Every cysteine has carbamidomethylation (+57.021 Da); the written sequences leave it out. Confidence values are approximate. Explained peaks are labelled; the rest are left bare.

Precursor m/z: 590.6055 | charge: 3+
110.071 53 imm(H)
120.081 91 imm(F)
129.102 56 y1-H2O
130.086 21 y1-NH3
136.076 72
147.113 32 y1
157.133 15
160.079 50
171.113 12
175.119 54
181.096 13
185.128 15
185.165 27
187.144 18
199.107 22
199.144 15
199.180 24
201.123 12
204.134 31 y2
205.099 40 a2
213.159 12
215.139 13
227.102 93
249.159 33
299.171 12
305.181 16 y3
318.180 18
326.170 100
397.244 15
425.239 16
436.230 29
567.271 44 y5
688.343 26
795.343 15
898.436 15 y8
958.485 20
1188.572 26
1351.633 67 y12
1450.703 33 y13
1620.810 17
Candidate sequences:
1) MTSVCGHVMSLDFTGK	0.90
Chemical formula: C74H120N20O24S3
Calculated mass: 1768.7946 Da
Precursor mass error: +0.0 ppm
Intensity explained: 39%
Bond coverage: 7 of 15
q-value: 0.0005
Neutral mass: 1768.795 Da
Residues the ladder does not order: M1-S3, C5-V8, M9-L11, D12-F13

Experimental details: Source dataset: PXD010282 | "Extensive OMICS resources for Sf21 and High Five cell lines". Species in the dataset: Spodoptera frugiperda and Trichoplusia ni. Experimental condition: strain: Sf21; material: cells; extract: tryptic peptides, high pH reversed-phase prefractionated; method: MaxQuant Andromeda peak list, HCD FTMS. Proteins were proteolysed with trypsin. Note that fragments of known charge are reported as if singly charged.